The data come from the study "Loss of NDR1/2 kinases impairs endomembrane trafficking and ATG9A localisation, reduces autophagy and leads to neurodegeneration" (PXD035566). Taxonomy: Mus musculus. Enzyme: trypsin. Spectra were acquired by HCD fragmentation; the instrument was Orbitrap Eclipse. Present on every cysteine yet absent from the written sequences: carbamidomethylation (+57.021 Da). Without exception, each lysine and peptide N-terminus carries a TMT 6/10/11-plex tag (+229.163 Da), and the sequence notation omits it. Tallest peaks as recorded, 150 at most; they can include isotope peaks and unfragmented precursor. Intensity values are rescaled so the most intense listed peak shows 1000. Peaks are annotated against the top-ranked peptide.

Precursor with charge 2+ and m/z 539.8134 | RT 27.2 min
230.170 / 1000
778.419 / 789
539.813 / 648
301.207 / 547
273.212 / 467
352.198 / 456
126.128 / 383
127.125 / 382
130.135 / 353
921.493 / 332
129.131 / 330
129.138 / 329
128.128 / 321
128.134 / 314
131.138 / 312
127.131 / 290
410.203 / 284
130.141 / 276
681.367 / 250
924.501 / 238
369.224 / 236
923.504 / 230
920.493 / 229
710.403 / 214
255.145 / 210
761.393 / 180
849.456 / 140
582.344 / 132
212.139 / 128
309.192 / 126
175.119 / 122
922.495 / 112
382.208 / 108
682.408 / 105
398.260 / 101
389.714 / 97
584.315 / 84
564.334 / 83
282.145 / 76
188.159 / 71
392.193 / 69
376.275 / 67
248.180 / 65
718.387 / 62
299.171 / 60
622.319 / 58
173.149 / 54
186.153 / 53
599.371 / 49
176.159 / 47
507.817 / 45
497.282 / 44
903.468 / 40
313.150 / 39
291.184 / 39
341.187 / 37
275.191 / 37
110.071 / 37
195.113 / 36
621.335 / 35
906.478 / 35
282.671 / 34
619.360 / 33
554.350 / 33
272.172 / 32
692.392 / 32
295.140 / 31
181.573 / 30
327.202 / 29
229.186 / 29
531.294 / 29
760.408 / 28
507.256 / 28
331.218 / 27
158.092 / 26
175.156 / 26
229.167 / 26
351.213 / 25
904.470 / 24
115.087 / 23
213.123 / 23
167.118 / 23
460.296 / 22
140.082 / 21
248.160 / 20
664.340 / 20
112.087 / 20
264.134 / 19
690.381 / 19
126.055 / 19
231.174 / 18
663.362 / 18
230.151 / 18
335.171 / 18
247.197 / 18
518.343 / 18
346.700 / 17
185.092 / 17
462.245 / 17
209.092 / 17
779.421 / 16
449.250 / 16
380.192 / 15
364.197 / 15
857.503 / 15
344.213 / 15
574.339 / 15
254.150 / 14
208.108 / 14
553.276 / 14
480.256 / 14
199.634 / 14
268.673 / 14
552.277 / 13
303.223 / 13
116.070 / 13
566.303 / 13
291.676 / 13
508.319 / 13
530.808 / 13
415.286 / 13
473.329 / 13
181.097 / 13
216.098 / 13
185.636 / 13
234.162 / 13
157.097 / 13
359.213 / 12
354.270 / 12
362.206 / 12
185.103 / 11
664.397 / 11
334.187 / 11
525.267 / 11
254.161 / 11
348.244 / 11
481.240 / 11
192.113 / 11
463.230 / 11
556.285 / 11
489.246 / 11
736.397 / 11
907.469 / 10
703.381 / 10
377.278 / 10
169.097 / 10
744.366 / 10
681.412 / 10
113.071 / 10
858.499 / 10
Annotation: y1 +R 175.119, y2 +P 272.172, y3 +P 369.224, y4 +Q 497.282, y5 +S 584.315, y6 +P 681.367, y6++ 341.187, y7 +P 778.419, y7++ 389.714, b1 +A 301.207, b2 +P 398.260, b4 +PS 582.344, b5 +Q 710.403, y1-NH3 158.092, y2-H2O 254.161, y2-NH3 255.145, y3-H2O 351.213, y3-NH3 352.198, y4-NH3 480.256, y5-H2O 566.303, y6-H2O 663.362, y6-NH3 664.340, y7-H2O 760.408, y7-NH3 761.393, b4-H2O 564.334, b5-H2O 692.392, a1 273.212, a4 554.350, a5 682.408, precursor-H2O++ 530.808, precursor++ 539.813, int PS-CO 157.097, int PP-CO 167.118, int PS 185.092, int PP 195.113, int SQ 216.098, int PPS-H2O 264.134, int PPS 282.145, int PSQ-H2O 295.140, int PSQ 313.150, int PPSQ 410.203, int PPSQP 507.256, imm. R-NH3 112.087, intact tag 230.170, reporter ion 126.128, reporter ion 127.125, reporter ion 127.131, reporter ion 128.128, reporter ion 128.134, reporter ion 129.131, reporter ion 129.138, reporter ion 130.135, reporter ion 130.141, reporter ion 131.138, intact tag iso1 231.174, y7 iso1 779.421
Match: APPSQPPR, firm
Mods: only the fixed ones | Chemical formula: C45[13C]4H80N13[15N]O13 | Backbone bonds with an ion: 7 of 7 | Protein's organism: Mus musculus | Precursor neutral mass: 1077.612 Da | Stretches of unproven order: none